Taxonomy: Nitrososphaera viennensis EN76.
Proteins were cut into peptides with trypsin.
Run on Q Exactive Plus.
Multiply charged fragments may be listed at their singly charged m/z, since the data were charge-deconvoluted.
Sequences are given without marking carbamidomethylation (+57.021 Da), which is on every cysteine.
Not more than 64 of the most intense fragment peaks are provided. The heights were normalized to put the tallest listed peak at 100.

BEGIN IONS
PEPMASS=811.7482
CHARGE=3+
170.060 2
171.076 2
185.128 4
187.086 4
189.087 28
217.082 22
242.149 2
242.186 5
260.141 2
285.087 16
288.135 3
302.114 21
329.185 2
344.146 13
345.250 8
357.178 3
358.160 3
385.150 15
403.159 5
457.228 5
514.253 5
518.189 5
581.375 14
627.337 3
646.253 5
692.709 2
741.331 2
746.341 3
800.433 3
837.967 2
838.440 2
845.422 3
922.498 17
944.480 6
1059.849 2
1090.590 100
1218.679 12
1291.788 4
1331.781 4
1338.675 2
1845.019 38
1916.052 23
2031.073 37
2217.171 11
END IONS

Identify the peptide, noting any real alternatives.
DTWDAGIVDEIKPAPEDHVVVK
Est. probability: 99%
Next best: none found

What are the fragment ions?
y3 = 345.250, y5 = 581.375, y8 = 922.498, y10 = 1090.590, y11 = 1218.679, y12 = 1331.781, y15(2+) = 837.967, y17 = 1845.019, y18 = 1916.052, y19 = 2031.073, y20 = 2217.171, b2 = 217.082, b3 = 403.159, b4 = 518.189, b6 = 646.253, b3-18 = 385.150, b7-18 = 741.331, a2 = 189.087, int AGI = 242.149, int IK = 242.186, int TW-28 = 260.141, int TW = 288.135, int WD = 302.114, int VDE = 344.146, int DAGI = 357.178, int DEI = 358.160, int IVDE = 457.228

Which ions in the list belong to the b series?
b2, b3, b4 and b6.